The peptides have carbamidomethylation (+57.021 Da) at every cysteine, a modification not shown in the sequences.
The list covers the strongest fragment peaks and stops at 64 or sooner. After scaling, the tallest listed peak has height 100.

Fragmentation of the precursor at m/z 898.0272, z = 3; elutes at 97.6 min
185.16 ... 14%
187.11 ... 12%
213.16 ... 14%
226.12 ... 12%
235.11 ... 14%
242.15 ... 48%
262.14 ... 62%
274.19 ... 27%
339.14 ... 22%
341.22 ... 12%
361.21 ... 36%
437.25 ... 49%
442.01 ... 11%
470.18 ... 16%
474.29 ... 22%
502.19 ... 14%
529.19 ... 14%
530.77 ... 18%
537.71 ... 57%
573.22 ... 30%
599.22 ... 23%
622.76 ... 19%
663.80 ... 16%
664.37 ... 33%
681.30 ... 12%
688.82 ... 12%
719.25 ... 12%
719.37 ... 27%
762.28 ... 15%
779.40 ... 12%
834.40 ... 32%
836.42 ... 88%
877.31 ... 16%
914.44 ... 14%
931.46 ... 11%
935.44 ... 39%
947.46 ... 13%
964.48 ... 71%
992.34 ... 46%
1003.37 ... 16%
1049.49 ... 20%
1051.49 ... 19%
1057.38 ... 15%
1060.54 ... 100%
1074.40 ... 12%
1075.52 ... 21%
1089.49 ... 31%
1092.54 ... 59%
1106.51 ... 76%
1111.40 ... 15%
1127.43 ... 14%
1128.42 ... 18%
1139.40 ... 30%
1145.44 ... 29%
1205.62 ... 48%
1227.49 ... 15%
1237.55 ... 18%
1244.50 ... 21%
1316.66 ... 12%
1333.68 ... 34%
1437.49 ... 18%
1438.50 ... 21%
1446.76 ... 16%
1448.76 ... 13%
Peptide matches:
1. SNHMEYDDFGDGSMGNTDGGMLVDK | 99%
PTMs: none; Formula: C109H162N30O44S3; Theoretical neutral mass: 2691.0523 Da; Error: +2.8 ppm; Matched intensity: 34%; Bond coverage: 16 of 24; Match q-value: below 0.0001; From protein: RAD21 cohesin complex component a (RAD21, A0A671X6B4); Residues: 205-229; Order not shown by the fragments: S1-H3, G10-S13, G19-M21, D24-K25
Assigned peaks: 262.14 y2 +DK, 361.21 y3 +V, 474.29 y4 +L, 719.37 y7 +GGM, 834.40 y8 +D, 935.44 y9 +T, 1049.49 y10 +N, 1106.51 y11 +G, 1237.55 y12 +M, 339.14 b3 +SNH, 470.18 b4 +M, 599.22 b5 +E, 762.28 b6 +Y, 877.31 b7 +D, 992.34 b8 +D, 1139.40 b9 +F, 1089.49 y11-NH3, 1437.49 b13-H2O, 719.25 b13-H2O^2, 1438.50 b13-H2O isotope
Probable co-eluting peptide: TGSDNADNGGNAAVLQLQQGDQVYVR [z=3] - 274.19 y2, 437.25 y3, 664.37 y5, 779.40 y6, 836.42 y7, 964.48 y8, 1003.37 b11, 1074.40 b12, 1092.54 y9, 1145.44 b13, 1205.62 y10, 1244.50 b14, 1333.68 y11, 1446.76 y12

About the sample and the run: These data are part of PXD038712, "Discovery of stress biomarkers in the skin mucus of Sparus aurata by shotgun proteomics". Sampled organism(s): Sparus aurata. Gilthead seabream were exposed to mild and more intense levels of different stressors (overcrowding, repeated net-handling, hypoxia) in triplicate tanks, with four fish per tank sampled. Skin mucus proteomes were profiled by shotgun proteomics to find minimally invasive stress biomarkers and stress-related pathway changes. The digesting enzyme was trypsin. Instrument of acquisition: Q Exactive.